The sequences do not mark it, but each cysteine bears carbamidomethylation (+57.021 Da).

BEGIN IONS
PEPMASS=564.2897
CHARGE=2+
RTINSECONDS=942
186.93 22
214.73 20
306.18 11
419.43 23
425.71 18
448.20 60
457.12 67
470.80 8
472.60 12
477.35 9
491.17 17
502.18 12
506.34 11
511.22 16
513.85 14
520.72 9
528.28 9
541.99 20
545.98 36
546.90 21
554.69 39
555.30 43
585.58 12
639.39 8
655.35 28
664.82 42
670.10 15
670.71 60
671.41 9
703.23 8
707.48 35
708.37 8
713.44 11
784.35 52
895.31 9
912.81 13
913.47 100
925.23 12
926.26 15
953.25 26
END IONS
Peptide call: TLEETELHR
Confidence in the match: very high, 99%
Molecular formula: C47H78N14O18
Share of listed intensity explained: 36%
Bond coverage: 6 of 8
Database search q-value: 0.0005
Protein match: GTPase HflX (hflX, A0A2T5IKH8)
Position in protein: 176-184
Taxon: Trichococcus patagoniensis
Measured neutral mass: 1126.565 Da
Order not fixed by the main ion series: T5-E6, L7-H8
Fragment ions:
* 655.35 = y5
* 784.35 = y6
* 913.47 = y7
* 457.12 = y7++
* 513.85 = y8++
* 703.23 = b6
* 953.25 = b8
* 477.35 = b8++
* 555.30 = precursor-H2O++

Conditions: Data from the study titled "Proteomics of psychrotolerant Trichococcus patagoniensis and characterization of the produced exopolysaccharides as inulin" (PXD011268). Species sampled: Trichococcus patagoniensis. Conditions of this sample: strain: DSM 18806T; material: cells; treatment: growth at 30 °C; extract: French press lysate, in-gel tryptic digest; fraction: gel slice b. Proteins were digested with trypsin. Fragmentation: CID; instrument: LTQ Orbitrap. Low-resolution MS/MS; allow 0.5 m/z on fragment masses.